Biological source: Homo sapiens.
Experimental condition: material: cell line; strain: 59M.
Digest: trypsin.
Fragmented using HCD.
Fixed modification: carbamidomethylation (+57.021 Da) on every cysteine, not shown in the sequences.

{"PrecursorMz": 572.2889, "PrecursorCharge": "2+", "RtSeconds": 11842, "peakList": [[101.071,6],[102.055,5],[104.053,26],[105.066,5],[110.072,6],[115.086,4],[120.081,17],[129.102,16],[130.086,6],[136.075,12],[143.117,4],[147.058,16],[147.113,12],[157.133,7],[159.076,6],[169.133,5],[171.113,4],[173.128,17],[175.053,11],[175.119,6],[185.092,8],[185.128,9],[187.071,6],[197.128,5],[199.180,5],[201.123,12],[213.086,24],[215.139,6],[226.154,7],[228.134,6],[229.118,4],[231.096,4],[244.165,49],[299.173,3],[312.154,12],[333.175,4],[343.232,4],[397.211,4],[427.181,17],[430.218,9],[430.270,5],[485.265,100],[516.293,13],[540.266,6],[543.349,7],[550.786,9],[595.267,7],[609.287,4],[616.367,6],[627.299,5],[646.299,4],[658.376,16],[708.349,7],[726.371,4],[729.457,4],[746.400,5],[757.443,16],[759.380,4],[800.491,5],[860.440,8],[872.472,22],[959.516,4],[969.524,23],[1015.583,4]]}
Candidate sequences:
1. (carb)-MPDVDISVPK [0.99]
Mods: carbamylation on the N-terminus
Calculated mass: 1142.5642 Da
Error: -0.8 ppm
From protein: Neuroblast differentiation-associated protein AHNAK (AHNAK, Q09666)
Location: 5145-5154
Protein's organism: Homo sapiens
Measured neutral mass: 1142.563 Da
Fragment assignments: 104.053: immonium M, 129.102: y1-H2O, 130.086: y1-NH3, 147.058: a1, 147.113: y1, 169.133: internal VP-CO, 173.128: internal IS-CO, 175.053: b1, 185.092: internal PD-CO, 197.128: internal VP, 201.123: internal IS, 213.086: internal PD, 226.154: y2-H2O, 229.118: internal DI, 244.165: y2, 312.154: internal PDV, 343.232: y3, 427.181: internal PDVD, 485.265: y9(2+), 540.266: internal PDVDI, 543.349: y5, 627.299: internal PDVDIS, 658.376: y6, 757.443: y7, 872.472: y8, 969.524: y9